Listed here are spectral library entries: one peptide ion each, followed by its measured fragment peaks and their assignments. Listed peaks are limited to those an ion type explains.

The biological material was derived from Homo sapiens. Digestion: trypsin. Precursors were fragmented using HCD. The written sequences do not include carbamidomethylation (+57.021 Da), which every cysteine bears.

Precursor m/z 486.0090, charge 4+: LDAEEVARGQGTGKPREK
102.05 17 imm E
129.10 16 y1-H2O
159.08 38 internal-GT
173.09 12 internal-AE-CO
187.07 33 internal-DA
201.09 17 internal-AE
201.12 34 a2
229.12 40 b2
300.16 7 b3
316.11 15 internal-DAE
330.13 10 internal-AEE
408.24 7 y7++
445.16 7 internal-DAEE
461.94 6 y13+++
462.27 7 y13+++ M+1
504.94 19 y14+++
529.31 29 y4
547.96 38 y15+++
571.64 97 y16+++
609.98 100 y17+++
642.86 31 y12++
683.89 8 y13-NH3++
692.39 41 y13++
756.91 72 y14++
821.44 47 y15++
Confidence: 0.99

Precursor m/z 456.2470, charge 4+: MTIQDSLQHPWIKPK
101.07 27 imm Q
104.05 57 imm M
110.07 61 imm H
129.10 80 y1-H2O
130.09 25 y1-NH3
147.11 39 y1
205.10 32 a2
215.09 23 b2-H2O
226.16 29 y2-H2O
233.10 28 b2
244.17 100 y2
328.17 24 b3-H2O
372.26 21 y3
379.21 11 internal-LQH
384.74 20 y6++
397.22 24 internal-PWI
453.27 15 y7++
508.79 23 y8-NH3++
525.32 16 internal-PWIK
573.84 17 y9++
617.36 12 y10++
671.42 12 y5
674.87 18 y11++
730.39 22 y12-NH3++
768.48 82 y6
905.53 15 y7
Confidence: 0.99

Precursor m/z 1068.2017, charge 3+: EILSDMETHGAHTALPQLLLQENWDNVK
110.07 18 imm H
129.10 19 y1-H2O
147.11 36 y1
201.12 11 internal-LS
215.14 77 a2
226.12 51 internal-PQ
243.13 47 b2
246.18 10 y2
339.20 46 internal-LPQ
360.22 16 y3
452.29 44 internal-LPQL
475.25 14 y4
738.33 38 b14-H2O++
741.40 12 y12-H2O++
747.34 68 b14++
775.37 34 y6
790.40 11 y13-NH3++
798.92 55 y13++
803.88 67 b15++
904.42 31 y7
916.44 15 b17++
916.93 19 b17++ M+1
972.98 41 b18++
1032.47 60 y8
1145.56 100 y9
1184.53 12 b11
1258.64 45 y10
1371.72 33 y11
1424.18 18 y25++
1480.72 13 y26++
1493.67 11 b14
1596.85 80 y13
1606.75 71 b15
1692.91 17 y14-NH3
Confidence: 0.99